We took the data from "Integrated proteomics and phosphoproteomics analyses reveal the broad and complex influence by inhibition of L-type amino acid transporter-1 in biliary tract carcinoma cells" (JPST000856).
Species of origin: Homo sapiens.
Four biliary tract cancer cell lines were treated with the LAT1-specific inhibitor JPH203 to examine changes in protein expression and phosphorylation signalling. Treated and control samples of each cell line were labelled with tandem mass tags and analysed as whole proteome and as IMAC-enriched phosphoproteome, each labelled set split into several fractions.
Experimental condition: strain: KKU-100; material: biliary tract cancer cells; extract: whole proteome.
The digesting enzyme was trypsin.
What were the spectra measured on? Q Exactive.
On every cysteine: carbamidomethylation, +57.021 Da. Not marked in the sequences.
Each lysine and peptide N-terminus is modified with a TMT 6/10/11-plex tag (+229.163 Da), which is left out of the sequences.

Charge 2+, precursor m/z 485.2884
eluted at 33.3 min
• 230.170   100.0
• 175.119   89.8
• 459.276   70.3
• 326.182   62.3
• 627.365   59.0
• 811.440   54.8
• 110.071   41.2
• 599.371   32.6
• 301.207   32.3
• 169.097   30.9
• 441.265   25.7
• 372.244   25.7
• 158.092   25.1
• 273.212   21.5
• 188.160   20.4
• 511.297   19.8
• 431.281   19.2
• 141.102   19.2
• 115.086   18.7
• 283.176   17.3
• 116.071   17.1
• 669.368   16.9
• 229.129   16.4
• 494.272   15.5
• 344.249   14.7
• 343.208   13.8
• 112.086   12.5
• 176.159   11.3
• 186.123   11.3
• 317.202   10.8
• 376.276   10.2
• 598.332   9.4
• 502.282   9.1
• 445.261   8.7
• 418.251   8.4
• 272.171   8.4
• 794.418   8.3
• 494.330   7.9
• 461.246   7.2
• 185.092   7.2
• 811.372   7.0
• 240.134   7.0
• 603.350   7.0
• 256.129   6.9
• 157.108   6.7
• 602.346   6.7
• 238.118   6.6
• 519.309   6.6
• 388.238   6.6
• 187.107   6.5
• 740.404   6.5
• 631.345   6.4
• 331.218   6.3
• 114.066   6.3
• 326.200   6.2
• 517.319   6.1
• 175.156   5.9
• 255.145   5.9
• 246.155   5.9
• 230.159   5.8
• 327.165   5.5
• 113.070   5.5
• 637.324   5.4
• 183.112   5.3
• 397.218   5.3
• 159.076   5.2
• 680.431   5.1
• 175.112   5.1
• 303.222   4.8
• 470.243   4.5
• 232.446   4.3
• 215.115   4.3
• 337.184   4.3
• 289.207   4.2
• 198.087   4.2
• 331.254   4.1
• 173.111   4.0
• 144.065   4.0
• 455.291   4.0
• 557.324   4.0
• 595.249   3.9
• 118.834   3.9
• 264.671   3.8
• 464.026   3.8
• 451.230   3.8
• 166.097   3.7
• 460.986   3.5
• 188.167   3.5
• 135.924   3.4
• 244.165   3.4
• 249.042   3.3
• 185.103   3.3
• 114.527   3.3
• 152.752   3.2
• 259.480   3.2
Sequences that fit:
1) ASAPAAPR (99%)
Mods: only the fixed ones
Precursor mass error: +1.7 ppm
Intensity explained: 53%
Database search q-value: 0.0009
Species: Homo sapiens
Stretches of unproven order: P4-A5
Peaks accounted for: 112.086 imm R-NH3; 157.108 y1-H2O; 158.092 y1-NH3; 175.119 y1; 230.170 cleaved tag; 238.118 SAP-H2O internal; 240.134 APA internal; 255.145 y2-NH3; 256.129 SAP internal; 272.171 y2; 273.212 a1; 301.207 b1; 326.182 y3-NH3; 327.165 SAPA internal; 337.184 PAAP internal; 343.208 y3; 388.238 b2; 397.218 y4-NH3; 431.281 a3; 441.265 b3-H2O; 459.276 b3; 494.272 y5-NH3; 511.297 y5; 599.371 a5; 627.365 b5; 669.368 y7